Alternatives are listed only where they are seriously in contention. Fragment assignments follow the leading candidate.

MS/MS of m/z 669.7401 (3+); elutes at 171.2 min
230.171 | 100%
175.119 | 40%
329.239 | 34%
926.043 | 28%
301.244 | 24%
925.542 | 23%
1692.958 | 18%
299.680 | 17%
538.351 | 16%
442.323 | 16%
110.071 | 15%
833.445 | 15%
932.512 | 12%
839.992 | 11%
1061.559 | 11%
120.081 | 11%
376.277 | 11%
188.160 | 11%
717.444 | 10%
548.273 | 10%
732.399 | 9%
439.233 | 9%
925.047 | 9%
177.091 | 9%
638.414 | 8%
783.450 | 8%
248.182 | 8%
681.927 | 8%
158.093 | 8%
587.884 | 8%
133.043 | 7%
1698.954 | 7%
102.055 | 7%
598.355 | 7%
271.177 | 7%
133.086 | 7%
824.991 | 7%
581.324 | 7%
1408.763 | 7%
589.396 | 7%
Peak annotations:
y(1) +R 175.12
y(7) 732.40
y(8) +T 833.45
y(9) +V 932.51
y(10) +E 1061.56
y(12)^2+ +FK[TMT6plex] 783.45
y(13)^2+ +I 839.99
b(1) +[TMT6plex]-V 329.24
b(2) +I 442.32
b(3) +F 589.40
b(5)^2+ +K[TMT6plex]E 538.35
b(6)^2+ +V 587.88
b(7)^2+ +T 638.41
b(8)^2+ +S 681.93
b(9)^2+ +A 717.44
b(11)^2+ +TN 824.99
y(1)-17 158.09
y(2)-17 271.18
a(1) 301.24
E immonium 102.06
F immonium 120.08
intact tag 230.17
Proposed sequence: [TMT6plex]-VIFK[TMT6plex]EVTSATNALR (99%)
Modifications: a TMT 6/10/11-plex tag on the N-terminus and a TMT 6/10/11-plex tag on K4; Monoisotopic mass: 2006.1930 Da; Precursor mass error: +2.7 ppm; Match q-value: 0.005; Taxon: Mus musculus; Observed mass: 2006.198 Da; Residues whose order the peaks leave open: T10-N11, A12-L13

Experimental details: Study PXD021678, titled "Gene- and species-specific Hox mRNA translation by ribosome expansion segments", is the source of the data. Sample organism: Mus musculus. Sample conditions: strain: C3H/10T1/2; material: cell lysate; extract: 4xS1m aptamer RNA pulldown, RNase A eluate. The proteins underwent trypsin digestion. Setup: LTQ Orbitrap Elite, HCD.